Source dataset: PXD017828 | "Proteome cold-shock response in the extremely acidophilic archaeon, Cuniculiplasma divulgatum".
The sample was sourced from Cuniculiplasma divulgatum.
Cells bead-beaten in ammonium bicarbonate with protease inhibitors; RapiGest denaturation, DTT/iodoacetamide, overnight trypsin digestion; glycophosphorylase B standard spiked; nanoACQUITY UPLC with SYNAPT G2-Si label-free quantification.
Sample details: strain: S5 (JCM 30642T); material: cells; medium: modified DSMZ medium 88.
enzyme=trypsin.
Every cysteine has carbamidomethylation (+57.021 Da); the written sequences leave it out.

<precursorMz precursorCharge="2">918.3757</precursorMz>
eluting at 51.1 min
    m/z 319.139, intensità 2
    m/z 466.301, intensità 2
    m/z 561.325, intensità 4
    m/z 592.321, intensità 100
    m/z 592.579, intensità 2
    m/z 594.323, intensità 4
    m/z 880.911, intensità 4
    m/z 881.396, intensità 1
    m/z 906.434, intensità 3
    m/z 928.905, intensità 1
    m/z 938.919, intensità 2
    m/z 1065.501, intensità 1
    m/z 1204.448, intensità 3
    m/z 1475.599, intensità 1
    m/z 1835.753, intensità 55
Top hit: TCVSALSTYDDDMSDR (prob. 0.60) or something else (prob. 0.40)
Identified fragments: [(1204.448, "y10"), (1475.599, "y13"), (1835.753, "p")]